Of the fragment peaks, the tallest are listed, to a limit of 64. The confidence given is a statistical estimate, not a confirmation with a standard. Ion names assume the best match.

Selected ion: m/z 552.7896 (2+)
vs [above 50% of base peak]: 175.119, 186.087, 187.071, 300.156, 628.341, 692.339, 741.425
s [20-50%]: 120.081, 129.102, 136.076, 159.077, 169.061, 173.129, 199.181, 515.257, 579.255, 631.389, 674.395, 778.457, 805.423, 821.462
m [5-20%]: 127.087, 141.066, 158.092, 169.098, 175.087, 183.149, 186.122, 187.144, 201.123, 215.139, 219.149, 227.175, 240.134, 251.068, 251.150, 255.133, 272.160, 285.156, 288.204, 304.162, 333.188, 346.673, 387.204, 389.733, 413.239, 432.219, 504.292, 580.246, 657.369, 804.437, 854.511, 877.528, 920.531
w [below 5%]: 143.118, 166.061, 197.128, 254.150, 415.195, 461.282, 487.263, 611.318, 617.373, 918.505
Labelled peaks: 175.119 y1 +R | 304.162 y2 +E | 432.219 y3 +Q | 579.255 y4 +M(ox) | 692.339 y5 +L | 346.673 y5++ | 805.423 y6 +L | 918.505 y7 +L | 187.071 b2 +DA | 300.156 b3 +L | 413.239 b4 +L | 158.092 y1-NH3 | 415.195 y3-NH3 | 515.257 y4-CH4SO | 628.341 y5-CH4SO | 741.425 y6-CH4SO | 854.511 y7-CH4SO | 169.061 b2-H2O | 159.077 a2 | 272.160 a3
Suggested sequence: DALLLM(ox)QER 0.99
Mods: oxidation on M6
Theoretical neutral mass: 1103.5645 Da
Bond coverage: 7 of 8
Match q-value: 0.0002
Protein match: Ran-binding protein 1 (PTSG_03188, F2U4H0)
Species: Salpingoeca rosetta
Measured neutral mass: 1103.565 Da
Order taken from the database: D1-A2

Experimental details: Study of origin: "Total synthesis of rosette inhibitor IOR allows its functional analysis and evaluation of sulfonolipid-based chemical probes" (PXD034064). Digestion enzyme: trypsin.